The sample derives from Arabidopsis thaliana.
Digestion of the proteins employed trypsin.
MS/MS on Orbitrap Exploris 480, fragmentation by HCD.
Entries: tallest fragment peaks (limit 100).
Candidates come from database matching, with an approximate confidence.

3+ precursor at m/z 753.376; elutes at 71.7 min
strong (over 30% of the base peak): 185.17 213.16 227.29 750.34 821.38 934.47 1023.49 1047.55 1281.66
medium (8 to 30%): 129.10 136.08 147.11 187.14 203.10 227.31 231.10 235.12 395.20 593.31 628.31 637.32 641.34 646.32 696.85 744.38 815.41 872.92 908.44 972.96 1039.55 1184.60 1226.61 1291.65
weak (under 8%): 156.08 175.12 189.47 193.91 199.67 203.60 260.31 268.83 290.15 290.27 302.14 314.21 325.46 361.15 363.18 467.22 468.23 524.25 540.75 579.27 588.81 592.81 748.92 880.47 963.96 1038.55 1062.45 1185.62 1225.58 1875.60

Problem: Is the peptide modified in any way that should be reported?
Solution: Yes. On the peptide: deamidation on Q17.

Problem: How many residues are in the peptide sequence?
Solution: 20 residues.

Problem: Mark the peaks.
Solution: y1 +R 175.12 | y3 +GY 395.20 | y4 +Q(+0.98) 524.25 | y6 +PE 750.34 | y7 +A 821.38 | y8 +I 934.47 | y9 +L 1047.55 | y10 +H 1184.60 | y10 2+ 592.81 | y11 +P 1281.66 | y11 2+ 641.34 | y14 2+ +GYQ 815.41 | y15 2+ +D 872.92 | y16 2+ +A 908.44 | y17 2+ +E 972.96 | y18 2+ +T 1023.49 | b2 +LV 213.16 | b3 +T 314.21 | y12-NH3 2+ 696.85 | y17-H2O 2+ 963.96 | a2 185.17 | TE-CO internal 203.10 | TE internal 231.10 | PH internal 235.12 | TEA internal 302.14 | QPH internal 363.18 | Imm-Y 136.08

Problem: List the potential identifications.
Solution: LVTEADGYQPHLIAPEQ(+0.98)GYR (99%)